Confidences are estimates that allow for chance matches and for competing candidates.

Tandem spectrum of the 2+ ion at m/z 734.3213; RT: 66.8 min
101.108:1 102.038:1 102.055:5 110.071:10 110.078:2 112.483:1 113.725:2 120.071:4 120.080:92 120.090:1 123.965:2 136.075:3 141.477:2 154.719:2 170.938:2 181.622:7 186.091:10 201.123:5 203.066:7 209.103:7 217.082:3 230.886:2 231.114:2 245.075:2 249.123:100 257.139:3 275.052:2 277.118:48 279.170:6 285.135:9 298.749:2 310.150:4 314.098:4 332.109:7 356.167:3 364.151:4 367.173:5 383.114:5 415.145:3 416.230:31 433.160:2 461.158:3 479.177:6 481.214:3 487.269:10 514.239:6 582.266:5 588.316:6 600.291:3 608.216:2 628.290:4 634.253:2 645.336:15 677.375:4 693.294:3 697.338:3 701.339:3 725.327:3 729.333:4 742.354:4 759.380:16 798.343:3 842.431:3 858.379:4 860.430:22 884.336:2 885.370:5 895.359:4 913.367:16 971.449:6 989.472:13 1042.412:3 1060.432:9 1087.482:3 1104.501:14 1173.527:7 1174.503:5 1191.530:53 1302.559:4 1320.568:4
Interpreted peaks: 102.055 is immonium E, 110.071 is immonium H, 120.080 is immonium F, 203.066 is internal SD, 209.103 is internal AH, 217.082 is internal ES, 245.075 is internal DE, 249.123 is a2, 257.139 is internal HF-CO, 277.118 is b2, 279.170 is y2, 285.135 is internal HF, 310.150 is internal TAH, 314.098 is internal ESD-H2O, 332.109 is internal ESD, 364.151 is b3, 367.173 is internal GTAH, 416.230 is y3, 433.160 is internal SDET, 479.177 is b4, 487.269 is y4, 588.316 is y5, 608.216 is b5, 645.336 is y6, 725.327 is precursor-H2O(2+), 742.354 is y7-NH3, 759.380 is y7, 860.430 is y8, 971.449 is y9-H2O, 989.472 is y9, 1087.482 is y10-NH3, 1104.501 is y10, 1173.527 is y11-H2O, 1174.503 is y11-NH3, 1191.530 is y11, 1302.559 is y12-H2O, 1320.568 is y12
Match: FESDETNGTAHFL (very high)
Modifications: none | Theoretical neutral mass: 1466.6314 Da | Mass error: -2.3 ppm | Explained intensity: 78% | Bond coverage: 11 of 12 | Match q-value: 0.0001 | Precursor neutral mass: 1466.628 Da

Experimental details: The sample material stems from Arabidopsis thaliana. The study asks how light and the E3 ligase COP1 control intron retention and nuclear detainment of intron-retained transcripts through the spliceosome during Arabidopsis seedling photomorphogenesis. For this proteomics part, tagged dominant cop1-6 suppressor proteins (DCS1–DCS6) were immunoprecipitated from overexpression lines, and co-purified proteins were identified to define the DCS interactomes and their links to the spliceosome. The sample was digested using trypsin. Instrument: Orbitrap Fusion (fragmentation by HCD).